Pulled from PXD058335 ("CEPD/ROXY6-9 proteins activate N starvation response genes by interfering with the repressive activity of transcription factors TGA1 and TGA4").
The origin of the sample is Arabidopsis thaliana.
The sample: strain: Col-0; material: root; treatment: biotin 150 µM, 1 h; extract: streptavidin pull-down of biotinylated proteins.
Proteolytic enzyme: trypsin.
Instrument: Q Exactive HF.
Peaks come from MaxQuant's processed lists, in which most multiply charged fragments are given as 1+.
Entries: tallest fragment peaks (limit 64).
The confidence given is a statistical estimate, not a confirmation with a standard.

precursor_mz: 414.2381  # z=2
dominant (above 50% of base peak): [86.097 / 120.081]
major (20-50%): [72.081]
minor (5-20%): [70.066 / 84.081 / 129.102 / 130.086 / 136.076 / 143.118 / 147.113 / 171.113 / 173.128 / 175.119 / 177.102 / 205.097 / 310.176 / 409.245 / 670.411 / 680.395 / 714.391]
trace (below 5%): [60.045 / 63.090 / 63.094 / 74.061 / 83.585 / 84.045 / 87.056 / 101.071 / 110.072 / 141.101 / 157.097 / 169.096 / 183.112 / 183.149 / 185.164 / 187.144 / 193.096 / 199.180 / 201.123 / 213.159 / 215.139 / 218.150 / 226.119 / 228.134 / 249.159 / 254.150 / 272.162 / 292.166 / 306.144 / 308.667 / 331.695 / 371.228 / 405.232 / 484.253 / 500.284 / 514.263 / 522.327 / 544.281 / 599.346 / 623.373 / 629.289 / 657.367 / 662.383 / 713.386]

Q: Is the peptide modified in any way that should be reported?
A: No.

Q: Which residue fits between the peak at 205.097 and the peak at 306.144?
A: gap=101.047; residue=threonine (T); residue mass=101.048

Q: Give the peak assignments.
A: V immonium (72.081), T immonium (74.061), K-NH3 immonium (84.081), L/I immonium (86.097), F immonium (120.081), y1-H2O+ (129.102), y1-NH3+ (130.086), Y immonium (136.076), y1+ (147.113), a2+ (177.102), internal-LV-CO (185.164), internal-TL-CO (187.144), b2+ (205.097), internal-LV (213.159), internal-TL (215.139), internal-GTL-H2O (254.150), internal-GTL (272.162), y2-H2O+ (292.166), b3+ (306.144), y2+ (310.176), y6-H2O++ (331.695), internal-GTLV (371.228), parent-H2O++ (405.232), y3+ (409.245), b5-H2O+ (500.284), y4+ (522.327), y5+ (623.373), y6-H2O+ (662.383), y6+ (680.395)

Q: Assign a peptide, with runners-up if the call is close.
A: FGTLVYK, 99%